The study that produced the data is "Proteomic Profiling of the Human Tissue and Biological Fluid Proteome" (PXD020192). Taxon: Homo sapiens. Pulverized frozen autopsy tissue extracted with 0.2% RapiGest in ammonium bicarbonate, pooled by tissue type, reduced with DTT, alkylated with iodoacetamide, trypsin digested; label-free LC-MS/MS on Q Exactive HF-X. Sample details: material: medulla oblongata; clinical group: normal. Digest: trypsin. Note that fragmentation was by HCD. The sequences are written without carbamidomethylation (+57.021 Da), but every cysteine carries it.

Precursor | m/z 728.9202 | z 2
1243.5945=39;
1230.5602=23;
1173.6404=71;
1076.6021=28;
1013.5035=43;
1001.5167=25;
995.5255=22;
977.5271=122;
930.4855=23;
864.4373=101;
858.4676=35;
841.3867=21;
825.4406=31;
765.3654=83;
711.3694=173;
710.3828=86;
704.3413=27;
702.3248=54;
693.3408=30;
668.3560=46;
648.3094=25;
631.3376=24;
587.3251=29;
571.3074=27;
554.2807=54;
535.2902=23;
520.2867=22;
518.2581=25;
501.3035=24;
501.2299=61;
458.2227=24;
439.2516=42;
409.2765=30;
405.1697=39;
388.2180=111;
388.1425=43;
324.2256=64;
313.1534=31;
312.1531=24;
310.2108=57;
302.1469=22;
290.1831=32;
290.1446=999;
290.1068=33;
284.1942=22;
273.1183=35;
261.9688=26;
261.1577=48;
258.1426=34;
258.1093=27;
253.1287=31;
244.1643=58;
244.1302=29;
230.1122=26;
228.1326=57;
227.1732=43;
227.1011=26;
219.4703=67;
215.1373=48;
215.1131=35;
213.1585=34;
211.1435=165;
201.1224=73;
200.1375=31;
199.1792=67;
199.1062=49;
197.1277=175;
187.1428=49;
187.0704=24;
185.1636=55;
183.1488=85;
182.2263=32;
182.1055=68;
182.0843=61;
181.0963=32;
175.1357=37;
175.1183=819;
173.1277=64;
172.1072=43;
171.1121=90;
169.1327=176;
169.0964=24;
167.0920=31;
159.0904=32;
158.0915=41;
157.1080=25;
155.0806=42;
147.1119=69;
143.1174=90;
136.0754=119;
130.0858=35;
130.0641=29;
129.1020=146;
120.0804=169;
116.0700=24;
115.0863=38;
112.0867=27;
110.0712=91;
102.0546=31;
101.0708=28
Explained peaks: y1 +K at 147.1119 | y2 +P at 244.1643 | y4 +QY at 535.2902 | y6 +TE at 765.3654 | y7 +V at 864.4373 | y8 +I at 977.5271 | y9 +V at 1076.6021 | y10 +P at 1173.6404 | y10(2+) at 587.3251 | b2 +LG at 171.1121 | b3 +I at 284.1942 | y1-H2O at 129.1020 | y1-NH3 at 130.0858 | y4-NH3 at 518.2581 | a2 at 143.1174 | Imm-Q at 101.0708 | Imm-E at 102.0546 | Imm-Y at 136.0754
Peptide call: LGIPVIVTEQYPK
Confidence in the match: 0.90
PTMs: none
Chemical formula: C69H113N15O19
Share of listed intensity explained: 17%
From protein: Isochorismatase domain-containing protein 1 (ISOC1, Q96CN7)
Protein's organism: Homo sapiens
Measured neutral mass: 1455.826 Da
Cleavage: one end was not made by the enzyme